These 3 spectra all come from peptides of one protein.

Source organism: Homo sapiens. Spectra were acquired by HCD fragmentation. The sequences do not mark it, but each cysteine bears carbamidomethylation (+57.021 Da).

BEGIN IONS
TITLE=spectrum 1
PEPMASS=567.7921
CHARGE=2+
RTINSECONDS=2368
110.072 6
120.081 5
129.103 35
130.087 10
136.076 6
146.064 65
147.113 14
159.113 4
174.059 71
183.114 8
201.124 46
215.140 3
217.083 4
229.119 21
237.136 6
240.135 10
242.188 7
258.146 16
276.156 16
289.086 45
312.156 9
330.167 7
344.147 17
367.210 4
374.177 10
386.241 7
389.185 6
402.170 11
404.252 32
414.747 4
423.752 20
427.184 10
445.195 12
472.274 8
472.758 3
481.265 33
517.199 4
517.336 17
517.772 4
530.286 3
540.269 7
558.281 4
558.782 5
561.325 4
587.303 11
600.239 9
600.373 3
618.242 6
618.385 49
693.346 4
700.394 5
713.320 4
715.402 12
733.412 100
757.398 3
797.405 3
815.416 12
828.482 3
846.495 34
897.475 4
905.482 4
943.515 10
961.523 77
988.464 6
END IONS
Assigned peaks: 147.113 -> y1 | 276.156 -> y2 | 404.252 -> y3 | 517.336 -> y4 | 618.385 -> y5 | 733.412 -> y6 | 367.210 -> y6^2 | 846.495 -> y7 | 423.752 -> y7^2 | 961.523 -> y8 | 481.265 -> y8^2 | 174.059 -> b1 | 289.086 -> b2 | 402.170 -> b3 | 517.199 -> b4 | 618.242 -> b5 | 988.464 -> b8 | 129.103 -> y1-H2O | 130.087 -> y1-NH3 | 258.146 -> y2-H2O | 386.241 -> y3-H2O | 600.373 -> y5-H2O | 715.402 -> y6-H2O | 828.482 -> y7-H2O | 414.747 -> y7-H2O^2 | 943.515 -> y8-H2O | 600.239 -> b5-H2O | 713.320 -> b6-H2O | 146.064 -> a1 | 374.177 -> a3 | 558.782 -> precursor-H2O^2 | 201.124 -> int(DL-CO) | 215.140 -> int(TI) | 217.083 -> int(DT) | 229.119 -> int(DL) | 242.188 -> int(IK) | 312.156 -> int(LDT-H2O) | 330.167 -> int(LDT) | 344.147 -> int(DLD) | 445.195 -> int(DLDT)
First choice: [Acetyl]-MDLDTIKEK
ID confidence: almost certain, 99%

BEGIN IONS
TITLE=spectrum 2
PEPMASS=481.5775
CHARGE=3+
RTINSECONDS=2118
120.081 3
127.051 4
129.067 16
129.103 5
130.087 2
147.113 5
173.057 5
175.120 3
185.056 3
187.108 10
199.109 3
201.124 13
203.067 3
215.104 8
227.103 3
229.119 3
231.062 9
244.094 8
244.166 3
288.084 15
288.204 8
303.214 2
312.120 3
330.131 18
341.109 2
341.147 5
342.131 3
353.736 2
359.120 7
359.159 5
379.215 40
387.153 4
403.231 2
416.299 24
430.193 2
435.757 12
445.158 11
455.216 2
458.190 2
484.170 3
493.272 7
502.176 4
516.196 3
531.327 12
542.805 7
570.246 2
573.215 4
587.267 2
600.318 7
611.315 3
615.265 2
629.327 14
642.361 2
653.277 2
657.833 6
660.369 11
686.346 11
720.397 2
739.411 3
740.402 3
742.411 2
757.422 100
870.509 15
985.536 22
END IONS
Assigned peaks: 147.113 -> y1 | 303.214 -> y2 | 416.299 -> y3 | 531.327 -> y4 | 660.369 -> y5 | 757.422 -> y6 | 379.215 -> y6^2 | 870.509 -> y7 | 435.757 -> y7^2 | 985.536 -> y8 | 493.272 -> y8^2 | 542.805 -> y9^2 | 600.318 -> y10^2 | 657.833 -> y11^2 | 686.346 -> y12^2 | 129.067 -> b2 | 244.094 -> b3 | 359.120 -> b4 | 458.190 -> b5 | 573.215 -> b6 | 129.103 -> y1-H2O | 130.087 -> y1-NH3 | 642.361 -> y5-H2O | 739.411 -> y6-H2O | 740.402 -> y6-NH3 | 341.109 -> b4-H2O | 430.193 -> a5 | 173.057 -> int(GD) | 187.108 -> int(DV-CO) | 199.109 -> int(PE-CO) | 201.124 -> int(DL-CO) | 203.067 -> int(DD-CO) | 215.104 -> int(DV) | 227.103 -> int(PE) | 229.119 -> int(DL) | 231.062 -> int(DD) | 288.084 -> int(GDD) | 330.131 -> int(DDV) | 342.131 -> int(PED) | 387.153 -> int(GDDV) | 445.158 -> int(DDVD) | 455.216 -> int(DLPE) | 611.315 -> int(PEDLR)
First choice: AGDDVDLPEDLRK
ID confidence: almost certain, 99%

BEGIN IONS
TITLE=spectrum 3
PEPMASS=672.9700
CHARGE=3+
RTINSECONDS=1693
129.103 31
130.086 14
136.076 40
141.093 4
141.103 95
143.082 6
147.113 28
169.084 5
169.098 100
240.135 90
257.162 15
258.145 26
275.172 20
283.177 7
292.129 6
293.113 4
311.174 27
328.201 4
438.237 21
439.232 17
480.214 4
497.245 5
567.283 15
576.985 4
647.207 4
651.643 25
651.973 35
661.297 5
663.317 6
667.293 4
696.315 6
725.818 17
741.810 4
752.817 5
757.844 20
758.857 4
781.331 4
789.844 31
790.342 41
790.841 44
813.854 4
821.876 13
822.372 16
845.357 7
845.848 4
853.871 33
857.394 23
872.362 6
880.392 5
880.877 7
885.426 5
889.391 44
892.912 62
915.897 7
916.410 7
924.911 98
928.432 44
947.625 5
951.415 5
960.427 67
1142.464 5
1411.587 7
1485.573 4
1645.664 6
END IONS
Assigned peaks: 147.113 -> y1 | 275.172 -> y2 | 438.237 -> y3 | 567.283 -> y4 | 789.844 -> y12^2 | 853.871 -> y13^2 | 889.391 -> y14^2 | 924.911 -> y15^2 | 960.427 -> y16^2 | 169.098 -> b2 | 240.135 -> b3 | 311.174 -> b4 | 439.232 -> b5 | 661.297 -> b12^2 | 725.818 -> b13^2 | 790.342 -> b14^2 | 129.103 -> y1-H2O | 130.086 -> y1-NH3 | 257.162 -> y2-H2O | 258.145 -> y2-NH3 | 752.817 -> y11-NH3^2 | 757.844 -> y12-CH4SO^2 | 821.876 -> y13-CH4SO^2 | 845.357 -> y13-NH3^2 | 857.394 -> y14-CH4SO^2 | 880.392 -> y14-H2O^2 | 880.877 -> y14-NH3^2 | 892.912 -> y15-CH4SO^2 | 915.897 -> y15-H2O^2 | 928.432 -> y16-CH4SO^2 | 951.415 -> y16-H2O^2 | 781.331 -> b14-H2O^2 | 141.103 -> a2 | 283.177 -> a4 | 651.643 -> precursor-CH4SO^3 | 667.293 -> precursor-NH3^3 | 143.082 -> int(AA) | 292.129 -> int(YQ) | 293.113 -> int(EY) | 136.076 -> imm Y | 651.973 -> precursor-CH4SO^3 M+1 | 790.841 -> b14^2 M+1 | 822.372 -> y13-CH4SO^2 M+1
First choice: PAAAQGM[Oxidation]TREEYEEYQK
ID confidence: highly likely, 90%

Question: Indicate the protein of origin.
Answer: Complexin-4 (CPLX4, Q7Z7G2).

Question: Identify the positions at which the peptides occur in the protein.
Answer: PAAAQGMTREEYEEYQK (34-50), AGDDVDLPEDLRK (96-108), MDLDTIKEK (133-141).

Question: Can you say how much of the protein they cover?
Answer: The covered part amounts to 39 of 160 residues (24%).